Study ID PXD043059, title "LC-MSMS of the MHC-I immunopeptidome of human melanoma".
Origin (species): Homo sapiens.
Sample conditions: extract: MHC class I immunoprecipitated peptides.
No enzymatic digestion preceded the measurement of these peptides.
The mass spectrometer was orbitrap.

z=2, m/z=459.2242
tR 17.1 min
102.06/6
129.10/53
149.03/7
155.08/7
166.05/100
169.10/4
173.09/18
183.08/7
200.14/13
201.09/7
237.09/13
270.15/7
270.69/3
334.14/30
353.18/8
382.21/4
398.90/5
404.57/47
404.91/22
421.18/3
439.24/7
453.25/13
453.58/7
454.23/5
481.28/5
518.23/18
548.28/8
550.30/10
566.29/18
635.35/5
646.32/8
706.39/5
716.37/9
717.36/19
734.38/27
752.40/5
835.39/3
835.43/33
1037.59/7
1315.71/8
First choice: EAAKPSPAM(ox), high
Calculated monoisotopic mass: 916.4324 Da
Mass error: +1.6 ppm
Bond coverage: 7 of 8
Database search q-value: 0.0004
Source protein: Katanin p80 WD40 repeat-containing subunit B1 (KATNB1, Q9BVA0)
Protein positions: 416-424
Taxon: Homo sapiens
Ions assigned: 166.05 y1, 334.14 y3, 734.38 b8-H2O, 717.36 y7, 566.29 b6-H2O, 518.23 y5, 173.09 a2, 200.14 int AK, 237.09 y2, 646.32 y6, 353.18 int PSPA, 270.15 y3-CH4SO, 201.09 b2, 183.08 b2-H2O, 102.06 a1, 454.23 y5-CH4SO, 752.40 b8, 382.21 b4-H2O, 169.10 int PA, 421.18 y4